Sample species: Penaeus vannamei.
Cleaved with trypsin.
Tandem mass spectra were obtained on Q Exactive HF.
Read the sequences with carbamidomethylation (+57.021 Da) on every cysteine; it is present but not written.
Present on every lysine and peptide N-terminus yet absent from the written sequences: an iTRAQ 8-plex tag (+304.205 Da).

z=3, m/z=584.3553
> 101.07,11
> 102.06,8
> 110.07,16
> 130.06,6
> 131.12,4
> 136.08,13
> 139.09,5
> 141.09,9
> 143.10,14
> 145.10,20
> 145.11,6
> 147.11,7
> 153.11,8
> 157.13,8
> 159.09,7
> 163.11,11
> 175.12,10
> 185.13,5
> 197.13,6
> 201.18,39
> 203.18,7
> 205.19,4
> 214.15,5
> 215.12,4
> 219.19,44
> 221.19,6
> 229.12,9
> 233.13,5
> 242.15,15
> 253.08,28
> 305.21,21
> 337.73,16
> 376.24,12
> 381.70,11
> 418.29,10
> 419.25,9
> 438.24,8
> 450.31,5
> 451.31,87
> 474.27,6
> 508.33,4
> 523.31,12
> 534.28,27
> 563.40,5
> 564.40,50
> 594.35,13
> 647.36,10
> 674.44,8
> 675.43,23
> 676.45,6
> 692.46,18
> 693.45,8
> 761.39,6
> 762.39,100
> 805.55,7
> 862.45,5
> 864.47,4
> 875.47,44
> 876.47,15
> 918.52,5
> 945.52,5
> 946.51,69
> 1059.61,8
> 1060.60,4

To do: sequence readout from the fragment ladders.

The precursor appears at m/z 584.3553 with charge 3+; its neutral mass is 1750.044 Da.

From a start of water plus a proton (19.018), the y ions read from the C-terminal end:
y1 451.31: +432.29 = K(+304.21)
y2 564.40: +113.09 = L/I
y3 692.46: +128.06 = Q
y4 805.55: +113.09 = L/I
MH+ minus the last y ion: 945.50 = an unassigned stretch

b ladder, read from the N-terminal end, beginning with a proton (1.007):
b2 534.28: +533.27 = a gap (could be D + N, after taking off the terminal +304.21, in either order)
b3 647.36: +113.08 = L/I
b4 762.39: +115.03 = D
b5 875.47: +113.08 = L/I
b6 946.51: +71.04 = A
b7 1059.61: +113.10 = L/I
Delta mass, final b ion to full peptide (MH+ minus water): 673.43 = an unassigned stretch

Combined: [533.27]LDLALQLK. These steps give only the mass of each gap. L stands for leucine or isoleucine, which have the same mass.

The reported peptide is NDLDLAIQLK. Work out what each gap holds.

[iTRAQ8plex]-ND accounts for the 533.27 gap (calc. 533.275).
Whole peptide: calculated 1750.045 Da, measured 1750.044.

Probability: 99%
Annotation:
mz,ion
451.31,y1
564.40,y2
692.46,y3
805.55,y4
534.28,b2
647.36,b3
762.39,b4
875.47,b5
946.51,b6
1059.61,b7
674.44,y3-H2O
675.43,y3-NH3
918.52,a6
157.13,internal LA-CO
185.13,internal LA
214.15,internal IQ-CO
229.12,internal DL
242.15,internal IQ
101.07,imm(Q)